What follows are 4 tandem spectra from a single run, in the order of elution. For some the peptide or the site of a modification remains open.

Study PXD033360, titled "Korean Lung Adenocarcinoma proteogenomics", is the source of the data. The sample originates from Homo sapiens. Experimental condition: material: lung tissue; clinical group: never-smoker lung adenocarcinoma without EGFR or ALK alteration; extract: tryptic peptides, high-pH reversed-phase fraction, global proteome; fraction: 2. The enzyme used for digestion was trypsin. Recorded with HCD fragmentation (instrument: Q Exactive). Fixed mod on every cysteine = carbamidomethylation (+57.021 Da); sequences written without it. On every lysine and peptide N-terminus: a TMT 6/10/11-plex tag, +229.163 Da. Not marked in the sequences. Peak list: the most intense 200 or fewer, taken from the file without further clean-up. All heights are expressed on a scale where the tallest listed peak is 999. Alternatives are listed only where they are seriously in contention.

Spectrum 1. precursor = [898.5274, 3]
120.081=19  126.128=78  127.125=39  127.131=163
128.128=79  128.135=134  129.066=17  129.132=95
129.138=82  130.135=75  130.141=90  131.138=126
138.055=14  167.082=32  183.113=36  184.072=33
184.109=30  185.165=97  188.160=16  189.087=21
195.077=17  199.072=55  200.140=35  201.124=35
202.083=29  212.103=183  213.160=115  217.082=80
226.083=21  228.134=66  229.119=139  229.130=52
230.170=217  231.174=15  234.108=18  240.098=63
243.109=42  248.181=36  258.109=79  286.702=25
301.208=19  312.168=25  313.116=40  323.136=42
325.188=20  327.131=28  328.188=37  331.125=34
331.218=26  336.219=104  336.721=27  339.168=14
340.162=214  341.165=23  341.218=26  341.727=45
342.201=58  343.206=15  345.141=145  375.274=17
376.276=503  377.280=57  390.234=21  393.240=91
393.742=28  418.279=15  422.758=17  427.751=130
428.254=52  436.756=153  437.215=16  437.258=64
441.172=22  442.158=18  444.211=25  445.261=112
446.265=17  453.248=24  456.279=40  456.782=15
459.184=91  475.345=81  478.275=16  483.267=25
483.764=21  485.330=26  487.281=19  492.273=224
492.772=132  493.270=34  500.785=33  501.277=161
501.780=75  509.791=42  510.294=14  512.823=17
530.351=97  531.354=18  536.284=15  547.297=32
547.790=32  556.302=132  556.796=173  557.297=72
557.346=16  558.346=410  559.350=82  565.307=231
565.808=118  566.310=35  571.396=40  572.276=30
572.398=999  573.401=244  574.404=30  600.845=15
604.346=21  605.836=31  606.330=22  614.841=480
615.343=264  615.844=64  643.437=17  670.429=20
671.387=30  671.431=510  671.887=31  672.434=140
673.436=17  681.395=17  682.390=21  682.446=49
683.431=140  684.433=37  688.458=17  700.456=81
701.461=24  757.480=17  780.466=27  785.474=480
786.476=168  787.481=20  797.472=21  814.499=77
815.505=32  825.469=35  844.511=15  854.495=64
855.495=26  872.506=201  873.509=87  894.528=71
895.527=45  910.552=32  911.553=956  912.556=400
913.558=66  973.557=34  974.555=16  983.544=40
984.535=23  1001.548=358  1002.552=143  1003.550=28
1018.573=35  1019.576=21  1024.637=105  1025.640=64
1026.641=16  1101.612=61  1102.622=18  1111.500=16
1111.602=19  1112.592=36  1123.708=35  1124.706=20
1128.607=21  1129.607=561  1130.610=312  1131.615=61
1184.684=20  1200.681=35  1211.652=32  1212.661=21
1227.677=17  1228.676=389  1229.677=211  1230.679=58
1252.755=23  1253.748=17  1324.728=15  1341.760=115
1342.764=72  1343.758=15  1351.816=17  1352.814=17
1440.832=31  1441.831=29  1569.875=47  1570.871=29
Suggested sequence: TNILNSEQVIVEVLPNQPVK with an M+1 precursor
Assignment confidence: confident
Molecular formula: C115[13C]8H208N28[15N]2O36
Theoretical neutral mass: 2691.5577 Da
Neutral mass: 2692.560 Da (M+1 peak)
Peak labels:
m/z 126.128: tag reporter
m/z 127.125: tag reporter
m/z 127.131: tag reporter
m/z 128.128: tag reporter
m/z 128.135: tag reporter
m/z 129.132: tag reporter
m/z 129.138: tag reporter
m/z 130.135: tag reporter
m/z 130.141: tag reporter
m/z 131.138: tag reporter
m/z 184.072: int NS-H2O
m/z 184.109: int PN-CO
m/z 185.165: int VI-CO
m/z 189.087: int SE-CO
m/z 199.072: int SE-H2O
m/z 200.140: int NI-CO
m/z 201.124: int VE-CO
m/z 202.083: int NS
m/z 212.103: int PN
m/z 213.160: int VI
m/z 217.082: int SE
m/z 228.134: int NI
m/z 229.119: int VE
m/z 230.170: whole tag
m/z 231.174: whole tag+i
m/z 240.098: int EQ-H2O
m/z 243.109: int NQ
m/z 258.109: int EQ
m/z 286.702: y3²⁺
m/z 313.116: int NSE-H2O
m/z 325.188: int LPN
m/z 327.131: int SEQ-H2O
m/z 328.188: int VEV
m/z 331.125: int NSE
m/z 331.218: b1
m/z 340.162: int PNQ
m/z 341.165: int PNQ+i
m/z 341.218: int NIL
m/z 342.201: int IVE
m/z 343.206: int IVE+i
m/z 345.141: int SEQ
m/z 376.276: y1
m/z 377.280: y1+i
m/z 428.254: int ILNS
m/z 437.215: int PNQP
m/z 444.211: int LNSE
m/z 445.261: b2
m/z 446.265: b2+i
m/z 453.248: int LPNQ
m/z 456.279: y6²⁺
m/z 456.782: y6²⁺+i
m/z 459.184: int NSEQ
m/z 475.345: y2
m/z 512.823: y7²⁺
m/z 530.351: a3
m/z 531.354: a3+i
m/z 536.284: int PNQPV
m/z 558.346: b3
m/z 559.350: b3+i
m/z 572.398: y3
m/z 573.401: y3+i
m/z 574.404: y3+2i
m/z 643.437: a4
m/z 671.431: b4
m/z 672.434: b4+i
m/z 673.436: b4+2i
m/z 682.446: y4-H2O
m/z 683.431: y4-NH3
m/z 684.433: y4-NH3+i
m/z 700.456: y4
m/z 701.461: y4+i
m/z 757.480: a5
m/z 785.474: b5
m/z 786.476: b5+i
m/z 787.481: b5+2i
m/z 797.472: y5-NH3
m/z 814.499: y5
m/z 815.505: y5+i
m/z 844.511: a6
m/z 854.495: b6-H2O
m/z 855.495: b6-H2O+i
m/z 872.506: b6
m/z 873.509: b6+i
m/z 894.528: y6-NH3
m/z 895.527: y6-NH3+i
m/z 911.553: y6
m/z 912.556: y6+i
m/z 913.558: y6+2i
m/z 973.557: a7
m/z 974.555: a7+i
m/z 983.544: b7-H2O
m/z 1001.548: b7
m/z 1002.552: b7+i
m/z 1003.550: b7+2i
m/z 1024.637: y7
m/z 1025.640: y7+i
m/z 1026.641: y7+2i
m/z 1101.612: a8
m/z 1102.622: a8+i
m/z 1111.602: b8-H2O
m/z 1123.708: y8
m/z 1124.706: y8+i
m/z 1129.607: b8
m/z 1130.610: b8+i
m/z 1131.615: b8+2i
m/z 1200.681: a9
m/z 1211.652: b9-NH3
m/z 1212.661: b9-NH3+i
m/z 1228.676: b9
m/z 1229.677: b9+i
m/z 1230.679: b9+2i
m/z 1252.755: y9
m/z 1253.748: y9+i
m/z 1324.728: b10-NH3
m/z 1341.760: b10
m/z 1342.764: b10+i
m/z 1343.758: b10+2i
m/z 1351.816: y10
m/z 1352.814: y10+i
m/z 1440.832: b11
m/z 1441.831: b11+i
m/z 1569.875: b12
m/z 1570.871: b12+i

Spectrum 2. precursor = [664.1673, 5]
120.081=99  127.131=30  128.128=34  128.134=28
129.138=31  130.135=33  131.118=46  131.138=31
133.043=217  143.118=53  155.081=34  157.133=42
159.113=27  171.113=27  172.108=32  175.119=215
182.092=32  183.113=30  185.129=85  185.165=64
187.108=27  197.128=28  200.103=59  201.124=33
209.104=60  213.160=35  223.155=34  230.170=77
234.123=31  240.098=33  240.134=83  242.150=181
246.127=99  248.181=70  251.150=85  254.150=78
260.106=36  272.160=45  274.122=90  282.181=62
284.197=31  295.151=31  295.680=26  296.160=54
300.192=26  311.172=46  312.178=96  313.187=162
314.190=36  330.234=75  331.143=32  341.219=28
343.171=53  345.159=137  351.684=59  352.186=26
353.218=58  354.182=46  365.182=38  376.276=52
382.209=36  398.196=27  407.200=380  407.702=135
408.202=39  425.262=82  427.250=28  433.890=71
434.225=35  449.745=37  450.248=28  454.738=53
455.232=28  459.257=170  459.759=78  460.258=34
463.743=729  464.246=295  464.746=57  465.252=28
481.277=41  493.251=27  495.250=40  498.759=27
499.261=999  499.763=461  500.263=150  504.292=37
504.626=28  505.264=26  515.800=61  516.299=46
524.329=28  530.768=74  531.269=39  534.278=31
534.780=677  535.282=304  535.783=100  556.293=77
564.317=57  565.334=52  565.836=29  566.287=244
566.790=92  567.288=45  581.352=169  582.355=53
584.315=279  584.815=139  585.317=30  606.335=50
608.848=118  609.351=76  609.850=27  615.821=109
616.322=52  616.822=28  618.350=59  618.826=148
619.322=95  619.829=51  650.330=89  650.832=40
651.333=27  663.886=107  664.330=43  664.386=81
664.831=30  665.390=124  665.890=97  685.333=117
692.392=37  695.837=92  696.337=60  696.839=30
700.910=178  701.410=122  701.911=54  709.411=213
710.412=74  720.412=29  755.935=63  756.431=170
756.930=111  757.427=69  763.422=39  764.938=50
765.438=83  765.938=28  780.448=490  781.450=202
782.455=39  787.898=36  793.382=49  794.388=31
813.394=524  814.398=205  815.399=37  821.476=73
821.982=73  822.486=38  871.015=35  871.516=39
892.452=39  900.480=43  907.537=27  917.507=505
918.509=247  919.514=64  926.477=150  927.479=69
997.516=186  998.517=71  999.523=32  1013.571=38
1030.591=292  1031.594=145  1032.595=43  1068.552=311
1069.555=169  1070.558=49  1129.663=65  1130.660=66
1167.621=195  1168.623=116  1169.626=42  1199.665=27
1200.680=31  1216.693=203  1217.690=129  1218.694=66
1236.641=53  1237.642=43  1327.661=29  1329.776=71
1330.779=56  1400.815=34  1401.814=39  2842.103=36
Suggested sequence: M[+15.9949]NEEQIAAVCLAVLQALSVLHAQGVIHR with an M+1 precursor
Assignment confidence: fairly confident
Molecular formula: C141[13C]4H244N41[15N]O42S2
Theoretical neutral mass: 3314.7794 Da
Neutral mass: 3315.800 Da (M+1 peak)
Peak labels:
m/z 127.131: tag reporter
m/z 128.128: tag reporter
m/z 128.134: tag reporter
m/z 129.138: tag reporter
m/z 130.135: tag reporter
m/z 131.138: tag reporter
m/z 133.043: imm C(cam)
m/z 175.119: y1
m/z 230.170: whole tag
m/z 242.150: int AAV
m/z 254.150: int ALS-H2O
m/z 272.160: int ALS
m/z 282.181: int LSV-H2O
m/z 284.197: int LAV
m/z 295.151: y2-NH3
m/z 300.192: int LSV
m/z 312.178: y2
m/z 313.187: int QIA
m/z 314.190: int QIA+i
m/z 331.143: int AVC
m/z 341.219: int VLQ
m/z 345.159: int CLA
m/z 425.262: y3
m/z 427.250: b2-CH4SO
m/z 450.248: int LHAQ
m/z 459.257: y8²⁺
m/z 459.759: y8²⁺+i
m/z 460.258: y8²⁺+2i
m/z 515.800: y9²⁺
m/z 516.299: y9²⁺+i
m/z 524.329: y4
m/z 556.293: b3-CH4SO
m/z 565.334: y10²⁺
m/z 565.836: y10²⁺+i
m/z 581.352: y5
m/z 582.355: y5+i
m/z 608.848: y11²⁺
m/z 609.351: y11²⁺+i
m/z 609.850: y11²⁺+2i
m/z 685.333: b4-CH4SO
m/z 700.910: y13²⁺
m/z 701.410: y13²⁺+i
m/z 701.911: y13²⁺+2i
m/z 709.411: y6
m/z 710.412: y6+i
m/z 755.935: y14-H2O²⁺
m/z 756.431: y14-NH3²⁺
m/z 756.930: y14-NH3²⁺+i
m/z 757.427: y14-NH3²⁺+2i
m/z 763.422: y7-NH3
m/z 764.938: y14²⁺
m/z 765.438: y14²⁺+i
m/z 765.938: y14²⁺+2i
m/z 780.448: y7
m/z 781.450: y7+i
m/z 782.455: y7+2i
m/z 813.394: b5-CH4SO
m/z 814.398: b5-CH4SO+i
m/z 815.399: b5-CH4SO+2i
m/z 821.476: y15²⁺
m/z 821.982: y15²⁺+i
m/z 822.486: y15²⁺+2i
m/z 871.015: y16²⁺
m/z 871.516: y16²⁺+i
m/z 900.480: y8-NH3
m/z 917.507: y8
m/z 918.509: y8+i
m/z 919.514: y8+2i
m/z 926.477: b6-CH4SO
m/z 927.479: b6-CH4SO+i
m/z 997.516: b7-CH4SO
m/z 998.517: b7-CH4SO+i
m/z 999.523: b7-CH4SO+2i
m/z 1013.571: y9-NH3
m/z 1030.591: y9
m/z 1031.594: y9+i
m/z 1032.595: y9+2i
m/z 1068.552: b8-CH4SO
m/z 1069.555: b8-CH4SO+i
m/z 1070.558: b8-CH4SO+2i
m/z 1129.663: y10
m/z 1130.660: y10+i
m/z 1167.621: b9-CH4SO
m/z 1168.623: b9-CH4SO+i
m/z 1169.626: b9-CH4SO+2i
m/z 1199.665: y11-NH3
m/z 1216.693: y11
m/z 1217.690: y11+i
m/z 1218.694: y11+2i
m/z 1327.661: b10-CH4SO
m/z 1329.776: y12
m/z 1330.779: y12+i
m/z 1400.815: y13
m/z 1401.814: y13+i

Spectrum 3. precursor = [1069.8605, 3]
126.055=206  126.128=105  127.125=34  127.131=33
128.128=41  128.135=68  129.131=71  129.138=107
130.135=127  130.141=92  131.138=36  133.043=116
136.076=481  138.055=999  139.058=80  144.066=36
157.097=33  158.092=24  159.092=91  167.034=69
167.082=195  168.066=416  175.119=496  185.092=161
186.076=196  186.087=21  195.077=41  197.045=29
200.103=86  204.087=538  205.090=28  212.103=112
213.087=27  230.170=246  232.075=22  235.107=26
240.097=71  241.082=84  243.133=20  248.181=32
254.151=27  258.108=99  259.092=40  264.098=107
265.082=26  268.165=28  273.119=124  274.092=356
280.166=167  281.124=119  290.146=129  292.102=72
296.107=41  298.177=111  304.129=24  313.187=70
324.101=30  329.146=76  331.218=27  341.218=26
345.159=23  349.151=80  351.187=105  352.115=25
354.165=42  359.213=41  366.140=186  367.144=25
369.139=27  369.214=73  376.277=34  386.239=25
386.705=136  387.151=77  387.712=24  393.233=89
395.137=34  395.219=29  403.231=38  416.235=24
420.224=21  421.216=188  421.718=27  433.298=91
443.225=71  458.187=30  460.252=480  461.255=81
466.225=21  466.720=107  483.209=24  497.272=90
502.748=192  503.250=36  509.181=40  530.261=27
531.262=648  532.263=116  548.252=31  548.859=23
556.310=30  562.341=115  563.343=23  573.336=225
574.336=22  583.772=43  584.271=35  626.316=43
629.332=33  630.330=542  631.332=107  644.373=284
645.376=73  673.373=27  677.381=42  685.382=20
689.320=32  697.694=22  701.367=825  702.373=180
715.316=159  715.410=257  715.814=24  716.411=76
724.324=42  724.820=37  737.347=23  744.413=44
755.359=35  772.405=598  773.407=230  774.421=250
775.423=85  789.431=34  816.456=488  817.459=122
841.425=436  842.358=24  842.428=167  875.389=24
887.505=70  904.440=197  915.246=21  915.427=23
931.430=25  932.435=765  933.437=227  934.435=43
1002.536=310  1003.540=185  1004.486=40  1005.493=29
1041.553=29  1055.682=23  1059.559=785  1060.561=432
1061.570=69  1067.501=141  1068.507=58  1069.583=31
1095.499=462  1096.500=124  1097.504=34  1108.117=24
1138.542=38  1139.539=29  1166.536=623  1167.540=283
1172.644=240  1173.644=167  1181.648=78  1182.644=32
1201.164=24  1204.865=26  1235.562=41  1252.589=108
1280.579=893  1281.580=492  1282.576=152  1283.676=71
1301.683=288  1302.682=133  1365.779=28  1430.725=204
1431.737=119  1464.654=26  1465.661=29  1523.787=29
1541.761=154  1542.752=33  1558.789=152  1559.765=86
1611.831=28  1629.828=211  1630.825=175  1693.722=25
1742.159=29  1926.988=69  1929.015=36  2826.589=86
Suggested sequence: EGDVAACYANPSLAQEELGWTAALGLDR with an M+1 precursor
Assignment confidence: confident
Molecular formula: C136[13C]4H217N36[15N]O47S
Theoretical neutral mass: 3205.5553 Da
Neutral mass: 3206.560 Da (M+1 peak)
Peak labels:
m/z 126.128: tag reporter
m/z 127.125: tag reporter
m/z 127.131: tag reporter
m/z 128.128: tag reporter
m/z 128.135: tag reporter
m/z 129.131: tag reporter
m/z 129.138: tag reporter
m/z 130.135: tag reporter
m/z 130.141: tag reporter
m/z 131.138: tag reporter
m/z 133.043: imm C(cam)
m/z 136.076: imm Y
m/z 157.097: int PS-CO
m/z 158.092: y1-NH3
m/z 159.092: imm W
m/z 167.082: int PS-H2O
m/z 175.119: y1
m/z 185.092: int PS
m/z 186.087: int AN
m/z 200.103: int AQ
m/z 212.103: int NP
m/z 230.170: whole tag
m/z 232.075: int AC
m/z 235.107: int YA
m/z 240.097: int QE-H2O
m/z 241.082: int EE-H2O
m/z 243.133: int EL
m/z 258.108: int QE
m/z 259.092: int EE
m/z 273.119: y2-NH3
m/z 280.166: int PSL-H2O
m/z 290.146: y2
m/z 296.107: int CY-CO
m/z 298.177: int PSL
m/z 313.187: int LAQ
m/z 324.101: int CY
m/z 329.146: int AQE
m/z 331.218: a1
m/z 345.159: int GWT
m/z 349.151: int YAN
m/z 359.213: b1
m/z 369.139: int QEE-H2O
m/z 369.214: int PSLA
m/z 387.151: int QEE
m/z 395.137: int ACY
m/z 403.231: y3
m/z 416.235: b2
m/z 443.225: y4-NH3
m/z 458.187: int AQEE
m/z 460.252: y4
m/z 461.255: y4+i
m/z 497.272: int PSLAQ
m/z 509.181: int CYAN
m/z 531.262: b3
m/z 532.263: b3+i
m/z 556.310: y5-NH3
m/z 573.336: y5
m/z 574.336: y5+i
m/z 626.316: int PSLAQE
m/z 630.330: b4
m/z 631.332: b4+i
m/z 644.373: y6
m/z 645.376: y6+i
m/z 673.373: a5
m/z 701.367: b5
m/z 702.373: b5+i
m/z 715.410: y7
m/z 716.411: y7+i
m/z 744.413: a6
m/z 772.405: b6
m/z 773.407: b6+i
m/z 816.456: y8
m/z 817.459: y8+i
m/z 904.440: a7
m/z 932.435: b7
m/z 933.437: b7+i
m/z 934.435: b7+2i
m/z 1002.536: y9
m/z 1003.540: y9+i
m/z 1041.553: y10-H2O
m/z 1059.559: y10
m/z 1060.561: y10+i
m/z 1061.570: y10+2i
m/z 1067.501: a8
m/z 1068.507: a8+i
m/z 1095.499: b8
m/z 1096.500: b8+i
m/z 1097.504: b8+2i
m/z 1138.542: a9
m/z 1139.539: a9+i
m/z 1166.536: b9
m/z 1167.540: b9+i
m/z 1172.644: y11
m/z 1173.644: y11+i
m/z 1252.589: a10
m/z 1280.579: b10
m/z 1281.580: b10+i
m/z 1282.576: b10+2i
m/z 1283.676: y12-H2O
m/z 1301.683: y12
m/z 1302.682: y12+i
m/z 1430.725: y13
m/z 1431.737: y13+i
m/z 1464.654: b12
m/z 1465.661: b12+i
m/z 1541.761: y14-NH3
m/z 1542.752: y14-NH3+i
m/z 1558.789: y14
m/z 1629.828: y15
m/z 1630.825: y15+i
m/z 1926.988: y18

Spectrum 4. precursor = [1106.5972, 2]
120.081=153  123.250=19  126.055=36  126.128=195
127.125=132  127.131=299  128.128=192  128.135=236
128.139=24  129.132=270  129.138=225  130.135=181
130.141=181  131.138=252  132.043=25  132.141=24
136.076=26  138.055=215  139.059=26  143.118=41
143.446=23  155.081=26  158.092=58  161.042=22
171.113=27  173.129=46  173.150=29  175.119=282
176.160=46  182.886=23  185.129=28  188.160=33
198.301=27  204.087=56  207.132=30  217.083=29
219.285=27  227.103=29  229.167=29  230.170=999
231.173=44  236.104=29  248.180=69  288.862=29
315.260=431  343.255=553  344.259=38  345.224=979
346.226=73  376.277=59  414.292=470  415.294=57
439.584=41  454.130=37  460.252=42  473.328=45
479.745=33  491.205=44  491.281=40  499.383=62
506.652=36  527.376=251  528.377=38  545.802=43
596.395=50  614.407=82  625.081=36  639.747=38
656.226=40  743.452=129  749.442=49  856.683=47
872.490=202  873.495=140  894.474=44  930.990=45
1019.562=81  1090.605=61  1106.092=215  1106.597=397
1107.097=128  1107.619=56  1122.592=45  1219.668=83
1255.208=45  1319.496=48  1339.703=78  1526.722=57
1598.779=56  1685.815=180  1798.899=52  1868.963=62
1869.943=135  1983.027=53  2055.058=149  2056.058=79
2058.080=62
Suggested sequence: IALSEEFAQ[+0.9840]VYSLADGIR
Assignment confidence: tentative
Alternatives: IALSEEFAQVYSLADGIR with an M+1 precursor - doubtful
A deamidated peptide is hard to tell from a heavier isotope of the unmodified one.
Neutral mass: 2211.180 Da
Peak labels (best match):
m/z 120.081: imm F
m/z 126.128: tag reporter
m/z 127.125: tag reporter
m/z 127.131: tag reporter
m/z 128.128: tag reporter
m/z 128.135: tag reporter
m/z 128.139: tag reporter
m/z 129.132: tag reporter
m/z 129.138: tag reporter
m/z 130.135: tag reporter
m/z 130.141: tag reporter
m/z 131.138: tag reporter
m/z 132.141: tag reporter+i
m/z 136.076: imm Y
m/z 143.118: int GI-CO
m/z 158.092: y1-NH3
m/z 171.113: int GI
m/z 175.119: y1
m/z 185.129: int AL
m/z 217.083: int SE
m/z 230.170: whole tag
m/z 231.173: whole tag+i
m/z 315.260: a1
m/z 343.255: b1
m/z 344.259: b1+i
m/z 345.224: y3
m/z 346.226: y3+i
m/z 414.292: b2
m/z 415.294: b2+i
m/z 460.252: y4
m/z 499.383: a3
m/z 527.376: b3
m/z 528.377: b3+i
m/z 596.395: b4-H2O
m/z 614.407: b4
m/z 743.452: b5
m/z 872.490: b6
m/z 873.495: b6+i
m/z 894.474: y8
m/z 1019.562: b7
m/z 1090.605: b8
m/z 1106.597: prec²⁺
m/z 1107.097: prec²⁺+i
m/z 1122.592: y10
m/z 1598.779: y14
m/z 1685.815: y15
m/z 1798.899: y16
m/z 1869.943: y17